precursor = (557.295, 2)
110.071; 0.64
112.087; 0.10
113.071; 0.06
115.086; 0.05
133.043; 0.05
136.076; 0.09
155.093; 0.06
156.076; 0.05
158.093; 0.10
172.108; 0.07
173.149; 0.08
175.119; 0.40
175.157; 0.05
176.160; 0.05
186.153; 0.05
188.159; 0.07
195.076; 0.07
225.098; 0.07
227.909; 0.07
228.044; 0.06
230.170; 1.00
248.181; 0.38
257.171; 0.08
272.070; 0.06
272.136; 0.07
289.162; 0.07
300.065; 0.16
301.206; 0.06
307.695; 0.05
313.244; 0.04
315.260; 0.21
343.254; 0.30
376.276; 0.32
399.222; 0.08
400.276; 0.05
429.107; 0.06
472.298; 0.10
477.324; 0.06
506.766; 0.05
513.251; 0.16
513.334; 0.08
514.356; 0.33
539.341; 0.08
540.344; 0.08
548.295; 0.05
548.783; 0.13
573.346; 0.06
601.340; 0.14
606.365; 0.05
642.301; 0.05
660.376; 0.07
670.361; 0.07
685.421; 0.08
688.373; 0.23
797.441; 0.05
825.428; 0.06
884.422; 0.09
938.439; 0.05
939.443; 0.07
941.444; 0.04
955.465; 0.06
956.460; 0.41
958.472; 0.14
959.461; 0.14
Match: (+229.16)-LEESHNR - confident
Share of listed intensity explained: 50%; Bond coverage: 6 of 6; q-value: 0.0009; Protein: Cell cycle and apoptosis regulator protein 2 (CCAR2, Q8N163); Position in protein: 840-846; Organism: Homo sapiens
Fragment annotation:
230.170 intact tag
110.071 Imm-H
175.119 y1
343.254 b1
688.373 b4
315.260 a1
513.251 y4
601.340 b3
548.783 prec-NH3²⁺
158.093 y1-NH3
472.298 b2
112.087 Imm-R-NH3
289.162 y2
660.376 a4
272.136 y2-NH3
670.361 b4-H2O
573.346 a3
825.428 b5
642.301 y5
797.441 a5
548.295 prec-H2O²⁺

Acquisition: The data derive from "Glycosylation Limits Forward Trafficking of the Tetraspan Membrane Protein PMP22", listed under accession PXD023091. Taxonomy: Homo sapiens. Experimental condition: strain: HEK293; material: cell lysate; treatment: anti-myc co-immunoprecipitation (PMP22 bait); extract: anti-myc immunoprecipitate; method: TMT 6-plex, MudPIT LC-MS/MS. Proteins were digested with trypsin. The peptide ions were fragmented by HCD.